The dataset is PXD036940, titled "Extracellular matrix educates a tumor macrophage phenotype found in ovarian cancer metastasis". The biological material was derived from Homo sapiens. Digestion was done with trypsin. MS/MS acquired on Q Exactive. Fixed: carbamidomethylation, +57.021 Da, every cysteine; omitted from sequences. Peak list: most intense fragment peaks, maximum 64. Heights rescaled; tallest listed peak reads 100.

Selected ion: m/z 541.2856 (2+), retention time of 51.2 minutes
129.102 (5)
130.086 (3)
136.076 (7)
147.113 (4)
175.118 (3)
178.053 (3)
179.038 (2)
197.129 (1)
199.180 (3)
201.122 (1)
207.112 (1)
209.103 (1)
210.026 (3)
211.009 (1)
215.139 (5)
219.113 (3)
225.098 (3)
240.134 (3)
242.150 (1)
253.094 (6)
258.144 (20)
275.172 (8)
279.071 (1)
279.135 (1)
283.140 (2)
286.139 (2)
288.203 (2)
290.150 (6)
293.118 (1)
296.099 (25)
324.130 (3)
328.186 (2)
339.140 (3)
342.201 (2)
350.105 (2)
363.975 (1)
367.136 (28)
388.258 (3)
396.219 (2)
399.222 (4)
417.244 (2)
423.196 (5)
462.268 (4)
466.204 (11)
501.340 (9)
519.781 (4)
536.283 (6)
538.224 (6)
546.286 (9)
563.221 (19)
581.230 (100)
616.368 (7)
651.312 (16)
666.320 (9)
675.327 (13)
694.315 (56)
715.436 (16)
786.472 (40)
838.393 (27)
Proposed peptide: [+43.0058]-DHAVDLIQK (90%)
Calculated mass: 1080.5564 Da; Mass error: +0.3 ppm; Share of listed intensity explained: 72%; Cleavages seen: 8 of 8; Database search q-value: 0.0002; Order not fixed by the main ion series: none
What each peak is:
y1 +K: 147.11
y2 +Q: 275.17
y3 +I: 388.26
y4 +L: 501.34
y5 +D: 616.37
y6 +V: 715.44
y7 +A: 786.47
y8++ +H: 462.27
b2 +[+43.0058]-DH: 296.10
b3 +A: 367.14
b4 +V: 466.20
b5 +D: 581.23
b6 +L: 694.32
y1-H2O: 129.10
y1-NH3: 130.09
y2-NH3: 258.14
b5-H2O: 563.22
a3: 339.14
a6: 666.32
int HA: 209.10
int IQ: 242.15
int AVD: 286.14
int VDL: 328.19
int DLI: 342.20
int AVDL: 399.22
int HAVD: 423.20